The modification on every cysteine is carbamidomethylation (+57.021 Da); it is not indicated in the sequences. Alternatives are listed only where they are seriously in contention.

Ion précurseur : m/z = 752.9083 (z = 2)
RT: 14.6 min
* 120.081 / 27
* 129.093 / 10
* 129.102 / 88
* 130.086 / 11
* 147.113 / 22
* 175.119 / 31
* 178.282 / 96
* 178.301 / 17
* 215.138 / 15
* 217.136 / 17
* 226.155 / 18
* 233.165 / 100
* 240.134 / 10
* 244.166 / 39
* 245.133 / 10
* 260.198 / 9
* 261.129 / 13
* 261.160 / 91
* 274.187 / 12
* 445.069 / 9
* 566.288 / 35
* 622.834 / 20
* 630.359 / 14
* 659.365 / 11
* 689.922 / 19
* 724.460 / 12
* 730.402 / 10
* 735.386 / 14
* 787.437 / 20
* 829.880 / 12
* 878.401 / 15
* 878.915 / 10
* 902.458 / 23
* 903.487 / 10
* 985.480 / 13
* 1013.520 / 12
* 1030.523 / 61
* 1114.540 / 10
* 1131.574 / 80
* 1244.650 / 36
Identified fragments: 233.165 a2, 261.160 b2, 129.102 y1-H2O, 1131.574 y10, 1030.523 y9, 1244.650 y11, 566.288 y10²⁺, 120.081 imm F, 902.458 y7, 147.113 y1, 622.834 y11²⁺, 787.437 y6, 215.138 int. IT, 1013.520 y9-NH3, 130.086 y1-NH3, 1114.540 y10-NH3, 260.198 y2
Rank 1: FLITGADQNRELK (prob. 0.99)
Calculated mass: 1503.8045 Da
Precursor error: -1.7 ppm
Bonds covered: 7 of 12
Protein's organism: Mus musculus

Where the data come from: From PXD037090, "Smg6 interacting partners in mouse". Biological source: Mus musculus. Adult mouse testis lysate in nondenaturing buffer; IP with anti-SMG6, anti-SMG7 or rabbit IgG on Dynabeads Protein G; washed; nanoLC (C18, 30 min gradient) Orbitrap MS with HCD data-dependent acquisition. The sample: material: chromatoid body from testis; genotype: control (Smg6 floxed, Ngn3-Cre negative); extract: DDX4 immunoprecipitation (chromatoid body isolation). The sample was digested using trypsin. The mass spectrometer used was LTQ Orbitrap Elite, with HCD as the fragmentation method.